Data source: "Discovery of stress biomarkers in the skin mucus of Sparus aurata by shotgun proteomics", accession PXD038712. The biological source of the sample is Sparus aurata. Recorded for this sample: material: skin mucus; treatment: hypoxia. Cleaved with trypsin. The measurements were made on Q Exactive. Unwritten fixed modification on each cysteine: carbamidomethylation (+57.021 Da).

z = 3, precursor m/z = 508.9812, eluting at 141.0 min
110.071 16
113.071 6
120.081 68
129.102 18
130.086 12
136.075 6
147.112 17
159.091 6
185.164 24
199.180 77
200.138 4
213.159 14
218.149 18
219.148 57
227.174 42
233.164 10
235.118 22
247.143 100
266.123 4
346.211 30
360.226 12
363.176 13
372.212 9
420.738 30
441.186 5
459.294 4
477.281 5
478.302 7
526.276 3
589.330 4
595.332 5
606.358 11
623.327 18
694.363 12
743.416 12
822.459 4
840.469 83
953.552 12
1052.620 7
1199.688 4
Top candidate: ILVFVIPHQFIAK 99%
Modifications: none | Elemental formula: C77H121N17O15 | Monoisotopic mass: 1523.9228 Da | Error: -0.7 ppm | Backbone bonds with an ion: 10 of 12 | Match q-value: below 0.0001 | Protein: Glycerol-3-phosphate dehydrogenase [NAD(+)] (LOC115577296, A0A671WUQ5) | Measured neutral mass: 1523.922 Da | Residues whose order the peaks leave open: F10-I11
Annotation: 147.112: y1 +K | 218.149: y2 +A | 478.302: y4 +FI | 606.358: y5 +Q | 743.416: y6 +H | 372.212: y6 2+ | 840.469: y7 +P | 420.738: y7 2+ | 953.552: y8 +I | 477.281: y8 2+ | 1052.620: y9 +V | 1199.688: y10 +F | 227.174: b2 +IL | 129.102: y1-H2O | 130.086: y1-NH3 | 200.138: y2-H2O | 589.330: y5-NH3 | 199.180: a2 | 185.164: internal-LV-CO | 213.159: internal-LV | 219.148: internal-VF-CO | 235.118: internal-PH | 247.143: internal-VF | 266.123: internal-HQ | 346.211: internal-VFV | 360.226: internal-LVF | 363.176: internal-PHQ | 459.294: internal-LVFV | 526.276: internal-HQFI | 623.327: internal-PHQFI | 694.363: internal-PHQFIA | 110.071: immonium H | 120.081: immonium F